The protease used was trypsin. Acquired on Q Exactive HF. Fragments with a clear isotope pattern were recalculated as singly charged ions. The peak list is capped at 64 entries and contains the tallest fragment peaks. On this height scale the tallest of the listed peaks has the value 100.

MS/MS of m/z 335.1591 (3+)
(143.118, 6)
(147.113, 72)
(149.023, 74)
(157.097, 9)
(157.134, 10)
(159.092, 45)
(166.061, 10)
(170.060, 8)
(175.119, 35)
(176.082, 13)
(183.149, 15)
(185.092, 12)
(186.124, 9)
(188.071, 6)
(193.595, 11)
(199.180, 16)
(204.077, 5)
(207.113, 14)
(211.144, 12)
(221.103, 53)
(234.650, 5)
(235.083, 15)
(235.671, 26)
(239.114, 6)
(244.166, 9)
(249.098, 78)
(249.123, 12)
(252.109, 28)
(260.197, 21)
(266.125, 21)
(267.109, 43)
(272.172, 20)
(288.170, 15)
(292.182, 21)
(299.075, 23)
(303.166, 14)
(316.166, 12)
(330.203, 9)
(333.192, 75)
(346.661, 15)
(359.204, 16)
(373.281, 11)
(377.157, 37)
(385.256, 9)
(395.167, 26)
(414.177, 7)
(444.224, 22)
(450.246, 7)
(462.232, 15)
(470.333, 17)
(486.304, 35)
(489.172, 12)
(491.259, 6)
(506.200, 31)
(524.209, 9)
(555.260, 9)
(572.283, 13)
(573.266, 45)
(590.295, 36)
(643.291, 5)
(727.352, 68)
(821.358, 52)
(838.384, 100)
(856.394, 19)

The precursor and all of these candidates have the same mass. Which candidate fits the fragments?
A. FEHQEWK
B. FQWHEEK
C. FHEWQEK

The answer is A, FEHQEWK. Ion types: b and y; matched: 7 for A, 2 for B and 4 for C.

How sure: 0.99
Interpreted peaks: 838.38 [y6-H2O], 333.19 [y2], 147.11 [y1], 727.35 [y5], 159.09 [immonium W], 573.27 [y4-NH3], 377.16 [int(EHQ-H2O)], 590.30 [y4], 395.17 [int(EHQ)], 444.22 [y3-H2O], 856.39 [y6], 462.23 [y3], 572.28 [y4-H2O], 249.12 [a2], 316.17 [y2-NH3], 524.21 [int(EHQE)], 414.18 [b3]